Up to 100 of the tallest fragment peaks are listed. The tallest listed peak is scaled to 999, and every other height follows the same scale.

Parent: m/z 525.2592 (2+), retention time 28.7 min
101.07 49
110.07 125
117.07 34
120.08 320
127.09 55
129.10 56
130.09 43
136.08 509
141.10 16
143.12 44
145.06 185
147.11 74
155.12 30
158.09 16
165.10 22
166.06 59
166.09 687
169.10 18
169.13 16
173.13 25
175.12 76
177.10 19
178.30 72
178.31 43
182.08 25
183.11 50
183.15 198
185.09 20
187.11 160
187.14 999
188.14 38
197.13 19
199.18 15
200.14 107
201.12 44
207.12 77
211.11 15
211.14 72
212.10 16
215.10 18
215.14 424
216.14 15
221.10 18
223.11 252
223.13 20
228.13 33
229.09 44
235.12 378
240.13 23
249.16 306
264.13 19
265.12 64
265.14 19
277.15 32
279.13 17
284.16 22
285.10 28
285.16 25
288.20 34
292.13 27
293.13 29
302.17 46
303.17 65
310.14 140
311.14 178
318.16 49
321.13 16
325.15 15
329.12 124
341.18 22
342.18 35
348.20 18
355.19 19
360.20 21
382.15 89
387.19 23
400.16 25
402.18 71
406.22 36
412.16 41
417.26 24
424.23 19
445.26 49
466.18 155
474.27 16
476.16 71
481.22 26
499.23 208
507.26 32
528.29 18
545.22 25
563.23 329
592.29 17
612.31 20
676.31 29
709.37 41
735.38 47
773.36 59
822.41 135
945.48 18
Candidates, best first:
- IYPLPHM[+15.9949]Y | 85%
Mods: oxidation on M7 | Chemical formula: C51H72N10O12S | Precursor error: -1.3 ppm | Matched intensity: 25% | Bonds covered: 6 of 7 | Specificity: one end was not made by the enzyme | Stretches of unproven order: I1-Y2
Marked peaks:
m/z 110.07: Imm-H
m/z 136.08: Imm-Y
m/z 182.08: y1
m/z 249.16: a2
m/z 265.12: y2-CH4SO
m/z 277.15: b2
m/z 329.12: y2
m/z 355.19: y6-CH4SO++
m/z 387.19: y6++
m/z 402.18: y3-CH4SO
m/z 466.18: y3
m/z 499.23: y4-CH4SO
m/z 545.22: y4-H2O
m/z 563.23: y4
m/z 612.31: y5-CH4SO
m/z 676.31: y5
m/z 709.37: y6-CH4SO
m/z 773.36: y6

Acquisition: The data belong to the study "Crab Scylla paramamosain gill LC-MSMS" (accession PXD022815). Source species: Scylla paramamosain. The peptides come from proteins digested with trypsin. Instrument and fragmentation method: Orbitrap Fusion Lumos, HCD.